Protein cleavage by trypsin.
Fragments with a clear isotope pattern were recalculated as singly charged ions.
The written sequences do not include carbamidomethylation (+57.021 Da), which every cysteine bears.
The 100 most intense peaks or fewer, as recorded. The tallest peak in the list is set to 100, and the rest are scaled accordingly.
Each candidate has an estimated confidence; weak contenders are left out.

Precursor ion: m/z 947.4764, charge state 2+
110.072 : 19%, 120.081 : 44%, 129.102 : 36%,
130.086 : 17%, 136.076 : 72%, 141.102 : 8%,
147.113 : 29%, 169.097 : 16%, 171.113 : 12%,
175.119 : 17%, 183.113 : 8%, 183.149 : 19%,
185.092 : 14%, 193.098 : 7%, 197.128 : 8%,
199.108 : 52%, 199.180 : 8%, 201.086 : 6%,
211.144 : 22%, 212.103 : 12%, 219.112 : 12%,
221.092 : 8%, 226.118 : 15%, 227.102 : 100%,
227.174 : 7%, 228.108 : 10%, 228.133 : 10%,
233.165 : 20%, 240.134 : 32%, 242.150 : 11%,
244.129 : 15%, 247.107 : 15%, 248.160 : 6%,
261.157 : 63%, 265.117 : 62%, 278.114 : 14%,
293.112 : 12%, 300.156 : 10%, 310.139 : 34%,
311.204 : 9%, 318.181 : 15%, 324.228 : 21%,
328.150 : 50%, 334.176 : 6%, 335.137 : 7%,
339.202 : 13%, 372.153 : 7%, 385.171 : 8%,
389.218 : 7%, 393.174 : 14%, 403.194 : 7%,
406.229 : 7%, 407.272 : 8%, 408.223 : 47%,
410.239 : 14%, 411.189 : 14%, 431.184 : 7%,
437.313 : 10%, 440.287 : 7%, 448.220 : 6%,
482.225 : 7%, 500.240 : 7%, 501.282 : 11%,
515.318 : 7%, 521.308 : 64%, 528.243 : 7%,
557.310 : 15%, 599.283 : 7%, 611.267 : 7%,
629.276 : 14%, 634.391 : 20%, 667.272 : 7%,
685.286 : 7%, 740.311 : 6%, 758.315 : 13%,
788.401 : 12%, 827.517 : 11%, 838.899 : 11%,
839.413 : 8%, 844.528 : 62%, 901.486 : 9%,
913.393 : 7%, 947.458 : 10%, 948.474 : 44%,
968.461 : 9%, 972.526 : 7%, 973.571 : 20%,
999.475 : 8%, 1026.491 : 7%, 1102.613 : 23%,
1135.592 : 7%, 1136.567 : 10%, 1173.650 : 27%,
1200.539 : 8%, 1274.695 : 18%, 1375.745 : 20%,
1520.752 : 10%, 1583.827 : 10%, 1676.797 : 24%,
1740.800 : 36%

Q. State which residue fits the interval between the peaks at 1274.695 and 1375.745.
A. Observed difference: 101.050. Matching residue: threonine (T). Residue mass: 101.048.

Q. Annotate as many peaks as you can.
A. 147.11 y1 | 261.16 y2 | 408.22 y3 | 521.31 y4 | 634.39 y5 | 844.53 y7 | 973.57 y8 | 1102.61 y9 | 1173.65 y10 | 1274.70 y11 | 1375.75 y12 | 293.11 b2 | 129.10 y1-H2O | 130.09 y1-NH3 | 244.13 y2-NH3 | 1583.83 y14-H2O | 372.15 b3-H2O | 265.12 a2 | 310.14 internal PET-H2O | 324.23 internal PLI | 328.15 internal PET | 437.31 internal PLIL | 629.28 internal PETTAE | 120.08 F immonium | 136.08 Y immonium

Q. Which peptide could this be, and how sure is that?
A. EYPETTAEEPLILFNK (0.99)

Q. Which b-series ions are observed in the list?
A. b2.